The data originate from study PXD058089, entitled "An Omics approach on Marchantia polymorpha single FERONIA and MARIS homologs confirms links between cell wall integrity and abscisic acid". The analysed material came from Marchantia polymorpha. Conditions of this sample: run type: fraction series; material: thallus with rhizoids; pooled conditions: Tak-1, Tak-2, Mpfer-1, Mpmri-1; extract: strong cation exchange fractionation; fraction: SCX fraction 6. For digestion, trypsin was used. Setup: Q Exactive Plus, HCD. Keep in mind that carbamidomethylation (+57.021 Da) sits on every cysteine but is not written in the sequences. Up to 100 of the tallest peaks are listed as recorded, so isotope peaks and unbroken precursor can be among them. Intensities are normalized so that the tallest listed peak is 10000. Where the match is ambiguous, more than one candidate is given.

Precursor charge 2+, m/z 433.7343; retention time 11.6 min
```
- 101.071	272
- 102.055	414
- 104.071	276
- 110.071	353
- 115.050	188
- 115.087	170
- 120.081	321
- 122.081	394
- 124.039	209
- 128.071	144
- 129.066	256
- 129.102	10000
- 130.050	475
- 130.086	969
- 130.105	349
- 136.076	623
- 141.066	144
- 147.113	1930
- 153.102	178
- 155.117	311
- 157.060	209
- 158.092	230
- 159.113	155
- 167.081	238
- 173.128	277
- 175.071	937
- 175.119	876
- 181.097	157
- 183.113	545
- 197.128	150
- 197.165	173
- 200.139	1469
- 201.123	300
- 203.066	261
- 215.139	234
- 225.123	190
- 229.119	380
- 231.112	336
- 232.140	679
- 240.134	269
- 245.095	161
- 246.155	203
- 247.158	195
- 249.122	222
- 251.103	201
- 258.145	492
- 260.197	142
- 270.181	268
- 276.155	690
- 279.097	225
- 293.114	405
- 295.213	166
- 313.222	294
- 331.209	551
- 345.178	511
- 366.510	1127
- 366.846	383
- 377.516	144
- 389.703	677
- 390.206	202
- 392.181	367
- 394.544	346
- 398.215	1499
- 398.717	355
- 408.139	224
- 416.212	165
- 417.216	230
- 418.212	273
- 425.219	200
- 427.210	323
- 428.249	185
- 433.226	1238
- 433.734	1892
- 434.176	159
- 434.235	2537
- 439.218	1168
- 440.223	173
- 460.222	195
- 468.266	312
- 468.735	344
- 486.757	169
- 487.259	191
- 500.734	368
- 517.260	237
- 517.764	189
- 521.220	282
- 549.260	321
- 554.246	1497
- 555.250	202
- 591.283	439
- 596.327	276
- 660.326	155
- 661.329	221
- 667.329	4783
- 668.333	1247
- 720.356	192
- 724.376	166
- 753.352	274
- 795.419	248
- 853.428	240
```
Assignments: 102.055 [imm E], 129.102 [y1-18], 130.086 [y1-17], 130.105 [y1-18 iso1], 136.076 [imm Y], 147.113 [y1], 183.113 [b2-17], 200.139 [b2], 258.145 [y2-18], 276.155 [y2], 295.213 [b3-18], 313.222 [b3], 389.703 [y6-17^2+], 390.206 [y6-17^2+ iso1], 392.181 [internal-IDY], 398.215 [y6^2+], 398.717 [y6^2+ iso1], 408.139 [internal-DYE], 425.219 [prec-17^2+], 428.249 [b4], 433.734 [prec^2+], 439.218 [y3], 440.223 [y3 iso1], 521.220 [internal-IDYE], 554.246 [y4], 555.250 [y4 iso1], 667.329 [y5], 668.333 [y5 iso1], 720.356 [b6], 795.419 [y6]
Top hit: AKIDYEK (firm, 98%)
Formula: C39H63N9O13; Calculated mass: 865.4545 Da; Precursor mass error: -0.6 ppm
Likely interfering peptide: DSPM[Oxidation]EQQHVGR (3+), giving 175.119 [y1], 203.066 [b2], 232.140 [y2], 331.209 [y3], 468.266 [y4], 596.327 [y5], 853.428 [y7]